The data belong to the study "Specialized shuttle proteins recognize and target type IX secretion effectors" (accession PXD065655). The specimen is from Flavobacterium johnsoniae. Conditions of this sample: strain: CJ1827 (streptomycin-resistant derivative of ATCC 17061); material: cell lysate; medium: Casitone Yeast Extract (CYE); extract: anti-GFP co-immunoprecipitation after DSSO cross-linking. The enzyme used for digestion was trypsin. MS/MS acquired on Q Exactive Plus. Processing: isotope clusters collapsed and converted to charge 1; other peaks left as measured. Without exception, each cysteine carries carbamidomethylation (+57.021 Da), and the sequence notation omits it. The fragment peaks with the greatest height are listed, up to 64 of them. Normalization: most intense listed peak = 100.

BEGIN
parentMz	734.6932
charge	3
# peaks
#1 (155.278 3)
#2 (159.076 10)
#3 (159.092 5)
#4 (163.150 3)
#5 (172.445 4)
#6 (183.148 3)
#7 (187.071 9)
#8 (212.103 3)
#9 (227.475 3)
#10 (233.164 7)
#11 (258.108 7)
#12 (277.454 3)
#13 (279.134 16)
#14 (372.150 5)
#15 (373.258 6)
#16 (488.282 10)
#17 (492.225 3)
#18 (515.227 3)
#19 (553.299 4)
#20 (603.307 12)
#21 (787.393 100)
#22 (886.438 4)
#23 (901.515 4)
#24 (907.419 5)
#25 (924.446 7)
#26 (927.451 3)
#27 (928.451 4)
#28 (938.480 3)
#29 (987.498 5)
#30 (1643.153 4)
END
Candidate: DAANPIDNLYQTVPSN[Deamidated]DVVR - fairly confident
Formula: C94H148N26O35
Mass error: -1.0 ppm
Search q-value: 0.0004
Source protein: Amino acid/amide ABC transporter substrate-binding protein, HAAT family (SAMN05444388_105126, A0A1M5NUA1)
Protein positions: 464-483
Taxon: Flavobacterium johnsoniae
Residues whose order the peaks leave open: D1-A2, P5-L9, Y10-Q11, T12-V13, P14-S15, V18-R20
Peak annotations:
373.26	y(3)
488.28	y(4)
603.31	y(5)
787.39	y(7)
987.50	y(9)
187.07	b(2)
258.11	b(3)
372.15	b(4)
924.45	b(9)
907.42	b(9)-NH3
159.08	a(2)
212.10	internal NP
553.30	internal PIDNL